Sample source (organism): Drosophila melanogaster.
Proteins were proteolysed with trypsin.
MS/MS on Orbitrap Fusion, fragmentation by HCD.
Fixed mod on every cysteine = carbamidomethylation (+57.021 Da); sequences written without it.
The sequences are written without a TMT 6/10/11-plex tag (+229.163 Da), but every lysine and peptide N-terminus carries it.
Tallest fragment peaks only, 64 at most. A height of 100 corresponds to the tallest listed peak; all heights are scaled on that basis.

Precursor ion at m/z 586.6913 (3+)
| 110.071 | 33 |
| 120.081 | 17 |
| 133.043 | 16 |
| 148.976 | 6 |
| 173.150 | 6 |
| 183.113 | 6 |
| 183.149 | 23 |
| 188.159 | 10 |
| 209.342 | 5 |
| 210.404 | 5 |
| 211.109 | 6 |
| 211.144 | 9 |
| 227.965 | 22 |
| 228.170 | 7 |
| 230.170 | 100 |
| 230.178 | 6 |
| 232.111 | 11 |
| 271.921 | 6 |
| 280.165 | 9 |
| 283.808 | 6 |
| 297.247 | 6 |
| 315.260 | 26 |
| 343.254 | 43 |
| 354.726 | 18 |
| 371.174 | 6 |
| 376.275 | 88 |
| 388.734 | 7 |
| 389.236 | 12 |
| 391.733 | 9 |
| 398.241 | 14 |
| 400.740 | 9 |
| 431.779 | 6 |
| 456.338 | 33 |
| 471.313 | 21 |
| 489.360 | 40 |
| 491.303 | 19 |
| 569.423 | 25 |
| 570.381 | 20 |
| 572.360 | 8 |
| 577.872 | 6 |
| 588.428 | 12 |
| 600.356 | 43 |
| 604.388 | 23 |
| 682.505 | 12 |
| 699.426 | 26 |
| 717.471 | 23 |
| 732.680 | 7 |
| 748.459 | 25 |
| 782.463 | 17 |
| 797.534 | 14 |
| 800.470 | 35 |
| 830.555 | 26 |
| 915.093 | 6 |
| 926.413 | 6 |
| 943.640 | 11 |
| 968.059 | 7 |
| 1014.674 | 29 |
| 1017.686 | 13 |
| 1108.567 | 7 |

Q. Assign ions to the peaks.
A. 133.043 C(cam) immonium, 230.170 cleaved tag, 315.260 a1, 343.254 b1, 371.174 int. PIC, 376.275 y1, 471.313 b2, 489.360 y2, 572.360 a3, 588.428 y3, 600.356 b3, 699.426 b4, 748.459 y4, 782.463 b5-H2O, 800.470 b5

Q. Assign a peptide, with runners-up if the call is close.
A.
1. IQEVTPICVLK	99%